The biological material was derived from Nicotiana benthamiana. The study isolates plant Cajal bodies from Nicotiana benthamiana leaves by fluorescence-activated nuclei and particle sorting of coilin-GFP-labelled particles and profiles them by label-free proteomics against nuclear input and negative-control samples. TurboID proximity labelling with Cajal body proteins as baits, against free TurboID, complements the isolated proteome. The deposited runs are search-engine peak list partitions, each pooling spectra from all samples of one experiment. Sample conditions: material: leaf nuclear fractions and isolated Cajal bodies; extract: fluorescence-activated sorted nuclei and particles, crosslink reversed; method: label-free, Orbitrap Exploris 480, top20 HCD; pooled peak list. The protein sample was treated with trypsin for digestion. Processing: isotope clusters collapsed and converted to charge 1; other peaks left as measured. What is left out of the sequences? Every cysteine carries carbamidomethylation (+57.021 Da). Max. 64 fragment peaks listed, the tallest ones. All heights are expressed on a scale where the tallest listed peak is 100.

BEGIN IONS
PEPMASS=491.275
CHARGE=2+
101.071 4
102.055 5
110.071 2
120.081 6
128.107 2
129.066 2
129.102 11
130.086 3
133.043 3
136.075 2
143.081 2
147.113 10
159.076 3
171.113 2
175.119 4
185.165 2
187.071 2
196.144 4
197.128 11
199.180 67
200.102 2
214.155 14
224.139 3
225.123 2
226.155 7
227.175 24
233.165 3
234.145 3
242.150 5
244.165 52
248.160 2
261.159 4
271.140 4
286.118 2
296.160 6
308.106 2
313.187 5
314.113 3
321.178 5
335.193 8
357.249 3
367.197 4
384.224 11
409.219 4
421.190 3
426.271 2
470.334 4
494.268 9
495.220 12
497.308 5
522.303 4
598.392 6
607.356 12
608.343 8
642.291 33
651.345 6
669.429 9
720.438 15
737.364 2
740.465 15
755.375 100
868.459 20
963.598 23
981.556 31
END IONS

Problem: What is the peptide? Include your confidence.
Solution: IIIFCSTK
Estimated probability: 99%

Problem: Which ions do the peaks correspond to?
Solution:
ion	m/z
immonium F	120.08
y1-H2O	129.10
y1-NH3	130.09
immonium C(cam)	133.04
y1	147.11
a2	199.18
b2	227.18
internal-IF-CO	233.17
y2	248.16
internal-IF	261.16
internal-FC	308.11
y3	335.19
internal-IFC	421.19
y4	495.22
y5	642.29
y6-H2O	737.36
y6	755.38
y7	868.46

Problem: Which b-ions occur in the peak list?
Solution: b2.